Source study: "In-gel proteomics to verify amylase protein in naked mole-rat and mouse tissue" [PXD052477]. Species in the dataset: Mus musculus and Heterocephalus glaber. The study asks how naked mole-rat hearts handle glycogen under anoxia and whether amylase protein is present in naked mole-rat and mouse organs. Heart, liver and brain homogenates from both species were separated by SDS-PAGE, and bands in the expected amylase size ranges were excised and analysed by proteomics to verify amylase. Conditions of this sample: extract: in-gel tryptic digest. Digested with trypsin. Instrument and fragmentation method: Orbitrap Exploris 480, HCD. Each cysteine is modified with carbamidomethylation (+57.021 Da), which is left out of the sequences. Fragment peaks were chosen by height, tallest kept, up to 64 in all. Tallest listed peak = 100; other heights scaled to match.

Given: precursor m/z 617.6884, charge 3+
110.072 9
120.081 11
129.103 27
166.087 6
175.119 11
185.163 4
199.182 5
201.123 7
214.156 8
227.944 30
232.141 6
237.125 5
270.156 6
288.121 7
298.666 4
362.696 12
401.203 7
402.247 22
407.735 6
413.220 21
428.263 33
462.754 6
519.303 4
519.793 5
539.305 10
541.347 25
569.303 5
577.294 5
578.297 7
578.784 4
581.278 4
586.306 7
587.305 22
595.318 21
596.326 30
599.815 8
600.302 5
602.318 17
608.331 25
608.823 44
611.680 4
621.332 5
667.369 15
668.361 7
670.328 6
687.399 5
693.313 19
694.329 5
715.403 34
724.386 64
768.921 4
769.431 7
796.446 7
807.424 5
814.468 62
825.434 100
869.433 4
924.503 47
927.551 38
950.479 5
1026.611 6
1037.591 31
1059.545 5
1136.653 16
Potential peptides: {"KSVTGEIVLVTGAGHGIGR": "almost certain, 99%"}
PTMs: none
Elemental formula: C80H139N25O25
Calculated monoisotopic mass: 1850.0374 Da
Precursor mass error: +3.2 ppm
Backbone bonds with an ion: 13 of 18
Residues the ladder does not order: K1-V3, T4-E6, G16-I17
Fragment ions: 110.072 is Imm-H, 175.119 is y1, 201.123 is internal VT, 232.141 is y2, 270.156 is y5^2, 288.121 is internal TGE, 298.666 is y6^2, 362.696 is y8^2, 401.203 is internal TGEI, 402.247 is y4, 407.735 is b8^2, 413.220 is y9^2, 462.754 is y10^2, 539.305 is y5, 596.326 is y6, 602.318 is b6, 611.680 is precursor-H2O^3, 667.369 is y7, 687.399 is a7, 715.403 is b7, 724.386 is y8, 768.921 is y16^2, 807.424 is y9-H2O, 814.468 is b8, 825.434 is y9, 924.503 is y10, 927.551 is b9, 1026.611 is b10, 1037.591 is y11, 1136.653 is y12